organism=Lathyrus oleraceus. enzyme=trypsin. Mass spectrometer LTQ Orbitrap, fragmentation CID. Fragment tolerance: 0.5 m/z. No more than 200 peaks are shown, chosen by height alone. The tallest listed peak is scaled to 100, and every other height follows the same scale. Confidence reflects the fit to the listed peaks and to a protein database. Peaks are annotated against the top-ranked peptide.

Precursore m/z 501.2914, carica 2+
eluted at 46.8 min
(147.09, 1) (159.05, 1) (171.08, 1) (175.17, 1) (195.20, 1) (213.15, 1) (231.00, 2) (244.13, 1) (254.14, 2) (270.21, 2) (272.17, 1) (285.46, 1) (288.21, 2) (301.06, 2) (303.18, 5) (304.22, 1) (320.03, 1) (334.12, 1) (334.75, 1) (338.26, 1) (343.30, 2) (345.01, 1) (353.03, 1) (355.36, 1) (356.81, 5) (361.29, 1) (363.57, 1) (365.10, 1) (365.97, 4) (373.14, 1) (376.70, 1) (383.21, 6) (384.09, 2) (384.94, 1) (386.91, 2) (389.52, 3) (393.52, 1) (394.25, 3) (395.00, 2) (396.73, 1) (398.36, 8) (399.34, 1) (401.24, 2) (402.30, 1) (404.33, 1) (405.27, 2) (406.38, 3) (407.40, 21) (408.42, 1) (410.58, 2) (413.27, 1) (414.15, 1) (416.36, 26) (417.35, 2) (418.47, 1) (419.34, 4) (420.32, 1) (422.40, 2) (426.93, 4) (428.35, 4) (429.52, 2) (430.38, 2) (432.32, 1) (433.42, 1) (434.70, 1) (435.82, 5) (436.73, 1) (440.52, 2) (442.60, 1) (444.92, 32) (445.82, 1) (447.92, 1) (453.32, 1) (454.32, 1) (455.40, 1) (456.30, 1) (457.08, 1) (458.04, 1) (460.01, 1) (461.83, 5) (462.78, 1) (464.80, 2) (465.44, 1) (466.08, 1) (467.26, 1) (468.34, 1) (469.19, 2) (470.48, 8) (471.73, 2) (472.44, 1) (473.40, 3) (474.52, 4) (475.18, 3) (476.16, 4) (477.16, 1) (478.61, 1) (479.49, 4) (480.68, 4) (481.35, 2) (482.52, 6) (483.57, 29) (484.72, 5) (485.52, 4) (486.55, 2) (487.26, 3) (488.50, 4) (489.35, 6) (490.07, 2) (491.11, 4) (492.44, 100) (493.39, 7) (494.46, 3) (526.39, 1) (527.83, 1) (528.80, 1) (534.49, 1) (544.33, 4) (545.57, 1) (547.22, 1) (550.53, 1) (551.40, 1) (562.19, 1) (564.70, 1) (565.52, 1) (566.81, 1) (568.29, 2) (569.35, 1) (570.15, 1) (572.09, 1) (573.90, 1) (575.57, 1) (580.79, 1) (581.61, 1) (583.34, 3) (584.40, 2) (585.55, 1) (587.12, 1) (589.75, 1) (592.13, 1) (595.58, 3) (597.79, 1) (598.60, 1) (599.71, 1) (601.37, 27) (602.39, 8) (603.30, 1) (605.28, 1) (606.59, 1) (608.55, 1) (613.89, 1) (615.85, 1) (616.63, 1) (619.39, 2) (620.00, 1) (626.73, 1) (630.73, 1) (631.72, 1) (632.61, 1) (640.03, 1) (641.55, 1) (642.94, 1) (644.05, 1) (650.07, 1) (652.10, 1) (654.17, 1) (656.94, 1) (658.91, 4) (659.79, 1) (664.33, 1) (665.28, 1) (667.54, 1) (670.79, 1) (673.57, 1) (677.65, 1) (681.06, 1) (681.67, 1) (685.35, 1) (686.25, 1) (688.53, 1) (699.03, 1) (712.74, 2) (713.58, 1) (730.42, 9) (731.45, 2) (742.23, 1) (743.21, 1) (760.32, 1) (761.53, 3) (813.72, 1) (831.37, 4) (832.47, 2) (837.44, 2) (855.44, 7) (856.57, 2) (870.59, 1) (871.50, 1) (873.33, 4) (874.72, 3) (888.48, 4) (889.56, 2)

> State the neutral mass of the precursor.
Mass (neutral) 1000.568 Da, computed as (m/z − 1.00728) × 2.

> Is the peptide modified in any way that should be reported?
No modifications to list.

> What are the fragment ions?
303.18: y2 +RK | 544.33: y4 +QI | 601.37: y5 +G | 730.42: y6 +E | 831.37: y7 +T | 888.48: y8 +G | 444.92: y8^2 | 855.44: b8 | 398.36: y3-H2O | 407.40: y7-H2O^2 | 383.21: b4-H2O | 568.29: b6-H2O | 416.36: y3 or y7^2 | 492.44: parent-H2O^2 | 384.09: b4-H2O 13C | 399.34: y3-H2O 13C | 569.35: b6-H2O 13C | 602.39: y5 13C | 731.45: y6 13C | 832.47: y7 13C | 856.57: b8 13C | 889.56: y8 13C

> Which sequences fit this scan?
IGTEGQIRK
Confidence in the match: 99%

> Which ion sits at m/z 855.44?
The peak at m/z 855.44 is the ion b8, which here means the first 8 residues (IGTEGQIR), charge 1+.

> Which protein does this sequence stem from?
Peroxidase (KIW84_075354, A0A9D4VTQ5, Pisum sativum), residues 310 to 318.

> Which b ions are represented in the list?
b8.

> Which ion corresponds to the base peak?
For m/z 492.44, the assignment is parent-H2O^2: the whole peptide after loss of water.